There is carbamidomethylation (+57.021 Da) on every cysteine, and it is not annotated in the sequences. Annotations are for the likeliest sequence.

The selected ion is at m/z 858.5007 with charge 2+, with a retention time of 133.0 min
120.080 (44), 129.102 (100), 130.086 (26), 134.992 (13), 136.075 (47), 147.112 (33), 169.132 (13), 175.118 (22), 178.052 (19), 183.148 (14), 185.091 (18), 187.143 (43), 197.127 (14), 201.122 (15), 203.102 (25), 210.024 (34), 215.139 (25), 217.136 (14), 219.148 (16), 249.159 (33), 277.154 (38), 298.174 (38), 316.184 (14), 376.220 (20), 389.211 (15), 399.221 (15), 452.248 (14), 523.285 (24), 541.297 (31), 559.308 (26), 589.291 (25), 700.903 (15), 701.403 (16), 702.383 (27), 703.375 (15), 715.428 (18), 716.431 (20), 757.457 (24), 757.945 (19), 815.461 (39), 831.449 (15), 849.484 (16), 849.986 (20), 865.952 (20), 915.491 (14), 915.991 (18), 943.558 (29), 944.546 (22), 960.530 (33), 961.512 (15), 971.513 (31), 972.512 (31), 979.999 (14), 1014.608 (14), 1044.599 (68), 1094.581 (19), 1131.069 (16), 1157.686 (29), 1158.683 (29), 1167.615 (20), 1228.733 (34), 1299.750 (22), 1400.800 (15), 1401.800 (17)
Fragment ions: 147.112 y1, 389.211 y5, 589.291 y7, 702.383 y8, 815.461 y9, 943.558 y10, 1044.599 y11, 1157.686 y12, 1228.733 y13, 1299.750 y14, 1400.800 y15, 700.903 y15++, 757.457 y16++, 203.102 b2, 316.184 b3, 559.308 b6, 1014.608 b10, 129.102 y1-H2O, 130.086 y1-NH3, 201.122 y2-NH3, 185.091 b2-H2O, 298.174 b3-H2O, 399.221 b4-H2O, 541.297 b6-H2O, 849.484 p-H2O++, 849.986 p-NH3++, 701.403 y15++ isotope, 1158.683 y12 isotope, 1401.800 y15 isotope
Best match: TTLTAAITKILAEGGGAK
Est. probability: 99%
Modified residues: none
Monoisotopic mass: 1714.9829 Da
Error: +2.3 ppm
Matched intensity: 50%
Backbone bonds with an ion: 12 of 17
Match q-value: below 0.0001
Neutral mass: 1714.987 Da

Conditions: Organisms in this study: Homo sapiens and Mus musculus. The peptides come from proteins digested with trypsin. The experiment used Q Exactive as its mass spectrometer.